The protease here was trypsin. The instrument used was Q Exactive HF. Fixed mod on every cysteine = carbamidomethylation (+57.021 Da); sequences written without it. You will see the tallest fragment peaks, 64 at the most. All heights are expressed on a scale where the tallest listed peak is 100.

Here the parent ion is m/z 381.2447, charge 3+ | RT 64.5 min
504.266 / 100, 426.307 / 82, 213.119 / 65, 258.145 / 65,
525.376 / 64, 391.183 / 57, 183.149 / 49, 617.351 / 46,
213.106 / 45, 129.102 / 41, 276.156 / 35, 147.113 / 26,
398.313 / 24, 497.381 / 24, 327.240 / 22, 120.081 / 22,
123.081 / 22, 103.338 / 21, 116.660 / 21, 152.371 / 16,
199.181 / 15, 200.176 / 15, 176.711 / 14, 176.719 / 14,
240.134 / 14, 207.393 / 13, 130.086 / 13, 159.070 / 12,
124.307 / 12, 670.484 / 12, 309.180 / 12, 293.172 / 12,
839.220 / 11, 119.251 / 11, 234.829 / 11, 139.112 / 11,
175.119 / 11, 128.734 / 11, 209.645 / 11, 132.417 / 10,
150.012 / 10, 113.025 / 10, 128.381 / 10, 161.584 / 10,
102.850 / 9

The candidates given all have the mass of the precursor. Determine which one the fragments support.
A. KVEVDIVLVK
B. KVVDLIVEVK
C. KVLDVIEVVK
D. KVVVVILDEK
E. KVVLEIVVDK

D fits best.

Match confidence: 0.99
Annotated peaks: 147.113 y(1), 276.156 y(2), 391.183 y(3), 504.266 y(4), 617.351 y(5), 309.180 y(5)++, 327.240 b(3), 426.307 b(4), 525.376 b(5), 129.102 y(1)-H2O, 130.086 y(1)-NH3, 258.145 y(2)-H2O, 200.176 a(2), 398.313 a(4), 497.381 a(5)